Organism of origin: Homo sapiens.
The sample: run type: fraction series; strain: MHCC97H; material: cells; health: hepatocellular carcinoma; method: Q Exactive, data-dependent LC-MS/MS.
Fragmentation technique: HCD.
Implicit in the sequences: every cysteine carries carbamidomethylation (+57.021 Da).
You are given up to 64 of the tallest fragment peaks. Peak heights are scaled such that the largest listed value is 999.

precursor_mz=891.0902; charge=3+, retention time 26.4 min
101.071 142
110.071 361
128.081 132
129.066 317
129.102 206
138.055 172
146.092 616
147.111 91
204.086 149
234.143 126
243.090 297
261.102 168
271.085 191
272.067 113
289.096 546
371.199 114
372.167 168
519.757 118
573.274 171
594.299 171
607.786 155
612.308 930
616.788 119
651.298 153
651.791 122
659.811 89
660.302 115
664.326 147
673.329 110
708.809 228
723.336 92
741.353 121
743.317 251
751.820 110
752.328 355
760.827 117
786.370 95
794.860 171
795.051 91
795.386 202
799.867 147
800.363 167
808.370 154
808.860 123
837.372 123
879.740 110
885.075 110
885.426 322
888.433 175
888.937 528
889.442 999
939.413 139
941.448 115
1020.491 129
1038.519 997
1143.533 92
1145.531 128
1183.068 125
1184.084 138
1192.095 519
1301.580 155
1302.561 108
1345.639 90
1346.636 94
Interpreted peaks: 147.111 y1; 234.143 y2; 371.199 y3; 612.308 y6; 741.353 y7; 1038.519 y10; 519.757 y10(2+); 1192.095 y22(2+); 289.096 b2; 659.811 b11(2+); 760.827 b13(2+); 129.102 y1-18; 594.299 y6-18; 723.336 y7-18; 1020.491 y10-18; 1183.068 y22-18(2+); 271.085 b2-18; 272.067 b2-17; 939.413 b8-17; 1301.580 b11-17; 651.298 b11-17(2+); 708.809 b12-17(2+); 751.820 b13-18(2+); 752.328 b13-17(2+); 808.370 b14-18(2+); 808.860 b14-17(2+); 101.071 a1; 261.102 a2; 885.075 parent-18(3+); 885.426 parent-17(3+); 110.071 H immonium
Hits:
#1 QCPPGRPYPHQDSIPSLEPGSHSK | 0.90
Mods: only the fixed ones | Elemental formula: C115H175N35O37S | Monoisotopic mass: 2670.2609 Da | Precursor mass error: -4.5 ppm | Backbone bonds with an ion: 9 of 23 | Protein match: OTU domain-containing protein 7B (OTUD7B, Q6GQQ9) | Location: 733-756